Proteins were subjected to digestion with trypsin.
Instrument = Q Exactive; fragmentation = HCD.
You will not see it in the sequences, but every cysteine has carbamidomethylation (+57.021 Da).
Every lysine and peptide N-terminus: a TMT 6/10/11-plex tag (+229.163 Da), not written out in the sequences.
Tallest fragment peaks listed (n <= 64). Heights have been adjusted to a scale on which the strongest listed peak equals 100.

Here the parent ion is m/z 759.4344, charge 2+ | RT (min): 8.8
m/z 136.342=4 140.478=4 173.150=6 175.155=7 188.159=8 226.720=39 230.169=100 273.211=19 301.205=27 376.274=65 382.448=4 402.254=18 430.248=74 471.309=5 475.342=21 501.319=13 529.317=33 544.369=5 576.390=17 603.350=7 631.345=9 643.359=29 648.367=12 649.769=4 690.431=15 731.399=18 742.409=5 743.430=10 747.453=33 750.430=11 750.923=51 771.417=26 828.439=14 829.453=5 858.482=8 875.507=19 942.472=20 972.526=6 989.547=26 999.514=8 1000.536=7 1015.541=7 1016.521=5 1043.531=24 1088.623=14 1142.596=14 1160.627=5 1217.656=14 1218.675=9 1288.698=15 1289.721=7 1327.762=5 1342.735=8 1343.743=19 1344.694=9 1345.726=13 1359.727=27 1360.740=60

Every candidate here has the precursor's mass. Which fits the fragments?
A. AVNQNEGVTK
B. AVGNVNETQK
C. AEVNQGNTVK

It's C: AEVNQGNTVK.

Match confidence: very strong, 99%
What each peak is:
* 230.169 = whole tag
* 273.211 = a1
* 301.205 = b1
* 376.274 = y1
* 402.254 = a2
* 430.248 = b2
* 475.342 = y2
* 501.319 = a3
* 529.317 = b3
* 576.390 = y3
* 643.359 = b4
* 690.431 = y4
* 743.430 = a5
* 747.453 = y5
* 750.430 = p-H2O++
* 750.923 = p-NH3++
* 771.417 = b5
* 828.439 = b6
* 829.453 = b6 13C
* 858.482 = y6-NH3
* 875.507 = y6
* 942.472 = b7
* 972.526 = y7-NH3
* 989.547 = y7
* 1015.541 = a8
* 1043.531 = b8
* 1088.623 = y8
* 1142.596 = b9
* 1217.656 = y9
* 1218.675 = y9 13C